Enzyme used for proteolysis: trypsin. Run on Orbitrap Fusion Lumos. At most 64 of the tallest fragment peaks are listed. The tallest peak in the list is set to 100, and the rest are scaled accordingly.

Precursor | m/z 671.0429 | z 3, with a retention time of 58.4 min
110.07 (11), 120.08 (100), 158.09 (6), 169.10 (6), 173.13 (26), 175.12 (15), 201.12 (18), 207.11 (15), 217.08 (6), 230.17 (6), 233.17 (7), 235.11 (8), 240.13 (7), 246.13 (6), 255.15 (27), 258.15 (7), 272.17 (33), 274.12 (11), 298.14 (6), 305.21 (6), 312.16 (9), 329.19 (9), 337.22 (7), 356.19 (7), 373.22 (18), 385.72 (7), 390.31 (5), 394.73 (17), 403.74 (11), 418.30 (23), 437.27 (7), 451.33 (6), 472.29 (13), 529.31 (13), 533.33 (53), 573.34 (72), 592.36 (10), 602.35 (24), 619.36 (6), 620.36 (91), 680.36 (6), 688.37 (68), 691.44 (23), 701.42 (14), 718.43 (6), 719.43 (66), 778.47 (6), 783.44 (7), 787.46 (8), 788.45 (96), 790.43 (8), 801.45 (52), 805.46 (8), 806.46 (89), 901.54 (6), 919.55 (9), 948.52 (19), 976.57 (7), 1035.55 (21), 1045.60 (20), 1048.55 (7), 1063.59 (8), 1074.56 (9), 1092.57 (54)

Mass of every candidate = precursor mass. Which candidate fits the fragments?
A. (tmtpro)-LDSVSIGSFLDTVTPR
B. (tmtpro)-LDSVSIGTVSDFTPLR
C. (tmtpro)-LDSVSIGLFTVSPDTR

(A)
The number of matched b and y ions is 18 for A, 10 for B and 10 for C.

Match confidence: 99%
Assigned peaks: imm F (120.08), y(1)-17 (158.09), int. SI-28 (173.13), y(1) (175.12), int. SI (201.12), int. SF-28 (207.11), int. DT (217.08), int. SF (235.11), int. SIG-18 (240.13), y(2)-17 (255.15), int. SIG (258.15), y(2) (272.17), y(3)-17 (356.19), y(3) (373.22), a(1) (390.31), b(1) (418.30), y(4) (472.29), b(2) (533.33), y(5) (573.34), a(3) (592.36), b(3)-18 (602.35), b(3) (620.36), y(6) (688.37), a(4) (691.44), b(4)-18 (701.42), b(4) (719.43), y(7)-18 (783.44), b(5)-18 (788.45), y(7) (801.45), b(5) (806.46), b(6)-18 (901.54), b(6) (919.55), y(8) (948.52), b(7) (976.57), y(9) (1035.55), b(8)-18 (1045.60), b(8) (1063.59), y(10)-18 (1074.56), y(10) (1092.57)